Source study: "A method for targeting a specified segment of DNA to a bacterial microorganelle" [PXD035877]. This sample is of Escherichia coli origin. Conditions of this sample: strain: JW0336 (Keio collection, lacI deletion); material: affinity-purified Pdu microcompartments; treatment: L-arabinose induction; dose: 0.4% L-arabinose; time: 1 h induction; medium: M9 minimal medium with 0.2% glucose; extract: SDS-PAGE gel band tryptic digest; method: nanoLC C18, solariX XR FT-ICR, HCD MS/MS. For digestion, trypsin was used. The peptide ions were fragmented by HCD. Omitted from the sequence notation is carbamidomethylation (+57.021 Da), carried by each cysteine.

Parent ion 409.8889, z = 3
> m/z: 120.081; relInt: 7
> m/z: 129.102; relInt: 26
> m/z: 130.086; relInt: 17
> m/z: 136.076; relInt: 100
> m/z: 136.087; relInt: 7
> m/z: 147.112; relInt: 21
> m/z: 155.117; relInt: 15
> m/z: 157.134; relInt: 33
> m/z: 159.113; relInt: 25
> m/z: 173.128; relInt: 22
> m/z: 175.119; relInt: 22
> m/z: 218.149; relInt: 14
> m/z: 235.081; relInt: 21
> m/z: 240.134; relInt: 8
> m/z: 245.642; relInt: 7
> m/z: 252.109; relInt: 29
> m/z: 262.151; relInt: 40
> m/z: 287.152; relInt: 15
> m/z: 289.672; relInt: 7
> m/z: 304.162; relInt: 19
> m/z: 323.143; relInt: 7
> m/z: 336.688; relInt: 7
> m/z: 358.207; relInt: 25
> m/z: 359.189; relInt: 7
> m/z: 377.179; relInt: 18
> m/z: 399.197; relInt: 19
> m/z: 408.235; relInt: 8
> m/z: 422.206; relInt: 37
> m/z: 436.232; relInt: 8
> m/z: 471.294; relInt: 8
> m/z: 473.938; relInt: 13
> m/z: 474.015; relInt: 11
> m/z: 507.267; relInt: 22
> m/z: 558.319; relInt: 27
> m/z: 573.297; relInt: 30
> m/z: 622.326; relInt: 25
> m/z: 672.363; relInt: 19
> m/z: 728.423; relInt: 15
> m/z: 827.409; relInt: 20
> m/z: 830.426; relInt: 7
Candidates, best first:
- ALNHAVSLGM(+15.99)AK (99%)
Modified residues: oxidation on M10
Theoretical neutral mass: 1226.6441 Da
Mass error: +0.6 ppm
Neutral mass: 1226.645 Da
Residues whose order the peaks leave open: A1-H4, S7-L8, G9-M10
Peaks accounted for: [(147.112, "y1"), (218.149, "y2"), (422.206, "y4"), (622.326, "y6"), (436.232, "b4"), (507.267, "b5"), (129.102, "y1-18"), (130.086, "y1-17"), (358.207, "y4-64"), (471.294, "y5-64"), (157.134, "a2"), (408.235, "a4"), (323.143, "internal NHA")]